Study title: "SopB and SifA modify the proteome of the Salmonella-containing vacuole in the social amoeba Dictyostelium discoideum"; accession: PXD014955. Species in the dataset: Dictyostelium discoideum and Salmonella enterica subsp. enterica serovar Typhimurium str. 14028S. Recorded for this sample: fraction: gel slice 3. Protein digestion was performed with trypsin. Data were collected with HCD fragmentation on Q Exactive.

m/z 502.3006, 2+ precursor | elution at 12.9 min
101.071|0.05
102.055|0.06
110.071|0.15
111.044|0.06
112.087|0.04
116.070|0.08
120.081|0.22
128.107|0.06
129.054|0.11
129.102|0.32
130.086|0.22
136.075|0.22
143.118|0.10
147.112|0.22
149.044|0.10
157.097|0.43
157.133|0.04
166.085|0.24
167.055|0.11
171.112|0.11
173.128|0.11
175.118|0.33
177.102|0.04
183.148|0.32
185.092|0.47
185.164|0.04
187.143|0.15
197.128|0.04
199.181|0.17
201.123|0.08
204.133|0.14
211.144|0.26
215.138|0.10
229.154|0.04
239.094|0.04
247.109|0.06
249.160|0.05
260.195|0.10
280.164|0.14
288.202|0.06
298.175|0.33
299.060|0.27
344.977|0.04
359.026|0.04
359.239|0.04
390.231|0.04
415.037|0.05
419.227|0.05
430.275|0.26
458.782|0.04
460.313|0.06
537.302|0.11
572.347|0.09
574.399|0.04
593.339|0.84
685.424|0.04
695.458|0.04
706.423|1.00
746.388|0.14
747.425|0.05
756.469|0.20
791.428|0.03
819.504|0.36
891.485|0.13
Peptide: SPILYAAIR
P(correct): 99%
Modifications: none
Chemical formula: C47H78N12O12
Calculated monoisotopic mass: 1002.5862 Da
Precursor error: +0.4 ppm
Share of listed intensity explained: 52%
Bonds covered: 8 of 8
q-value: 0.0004
Protein: TSET complex member tstE (tstE, Q54YB3)
Position in protein: 222-230
Species: Dictyostelium discoideum
Measured neutral mass: 1002.587 Da
Annotation:
101.071|0.05 [?]
102.055|0.06 [?]
110.071|0.15 [?]
111.044|0.06 [?]
112.087|0.04 [immonium R-NH3]
116.070|0.08 [?]
120.081|0.22 [?]
128.107|0.06 [?]
129.054|0.11 [?]
129.102|0.32 [?]
130.086|0.22 [?]
136.075|0.22 [immonium Y]
143.118|0.10 [?]
147.112|0.22 [?]
149.044|0.10 [?]
157.097|0.43 [a2]
157.133|0.04 [?]
166.085|0.24 [?]
167.055|0.11 [?]
171.112|0.11 [?]
173.128|0.11 [?]
175.118|0.33 [y1]
177.102|0.04 [?]
183.148|0.32 [int(PI-CO)]
185.092|0.47 [b2]
185.164|0.04 [?]
187.143|0.15 [?]
197.128|0.04 [?]
199.181|0.17 [?]
201.123|0.08 [?]
204.133|0.14 [?]
211.144|0.26 [int(PI)]
215.138|0.10 [?]
229.154|0.04 [?]
239.094|0.04 [?]
247.109|0.06 [?]
249.160|0.05 [?]
260.195|0.10 [?]
280.164|0.14 [b3-H2O]
288.202|0.06 [y2]
298.175|0.33 [b3]
299.060|0.27 [?]
344.977|0.04 [?]
359.026|0.04 [?]
359.239|0.04 [y3]
390.231|0.04 [?]
415.037|0.05 [?]
419.227|0.05 [int(LYAA)]
430.275|0.26 [y4]
458.782|0.04 [y8^2]
460.313|0.06 [?]
537.302|0.11 [?]
572.347|0.09 [?]
574.399|0.04 [?]
593.339|0.84 [y5]
685.424|0.04 [?]
695.458|0.04 [?]
706.423|1.00 [y6]
746.388|0.14 [?]
747.425|0.05 [?]
756.469|0.20 [?]
791.428|0.03 [?]
819.504|0.36 [y7]
891.485|0.13 [?]